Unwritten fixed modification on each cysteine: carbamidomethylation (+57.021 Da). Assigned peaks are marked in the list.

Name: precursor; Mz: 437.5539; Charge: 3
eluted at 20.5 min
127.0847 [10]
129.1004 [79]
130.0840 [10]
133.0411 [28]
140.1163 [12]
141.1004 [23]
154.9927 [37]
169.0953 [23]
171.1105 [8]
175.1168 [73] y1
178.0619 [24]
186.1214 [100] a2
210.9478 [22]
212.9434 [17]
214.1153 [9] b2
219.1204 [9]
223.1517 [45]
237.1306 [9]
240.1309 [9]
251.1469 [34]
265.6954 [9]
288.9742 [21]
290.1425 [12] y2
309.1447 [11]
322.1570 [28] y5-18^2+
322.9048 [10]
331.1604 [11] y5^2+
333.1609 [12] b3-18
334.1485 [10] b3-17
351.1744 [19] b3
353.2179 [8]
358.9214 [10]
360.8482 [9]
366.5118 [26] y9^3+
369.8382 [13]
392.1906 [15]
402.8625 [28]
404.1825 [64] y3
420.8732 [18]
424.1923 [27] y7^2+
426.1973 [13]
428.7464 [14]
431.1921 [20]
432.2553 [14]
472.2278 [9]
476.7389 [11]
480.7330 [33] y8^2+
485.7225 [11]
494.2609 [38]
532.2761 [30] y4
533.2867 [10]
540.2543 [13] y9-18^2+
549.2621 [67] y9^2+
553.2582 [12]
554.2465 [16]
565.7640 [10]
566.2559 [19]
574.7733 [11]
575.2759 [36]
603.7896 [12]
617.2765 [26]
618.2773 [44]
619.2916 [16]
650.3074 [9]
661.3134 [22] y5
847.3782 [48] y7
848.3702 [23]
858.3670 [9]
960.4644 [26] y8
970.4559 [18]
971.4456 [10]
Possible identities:
- NVHLGEEKNDR [99%]
Molecular formula: C53H87N19O20
Mass error: +1.8 ppm
Share of listed intensity explained: 40%
Cleavages seen: 8 of 10
Residues the ladder does not order: N1-V2, G5-E6

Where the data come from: Conditions of this sample: organism: Nicotiana benthamiana. enzyme=trypsin. Instrument: Orbitrap Exploris 480; fragmentation: HCD.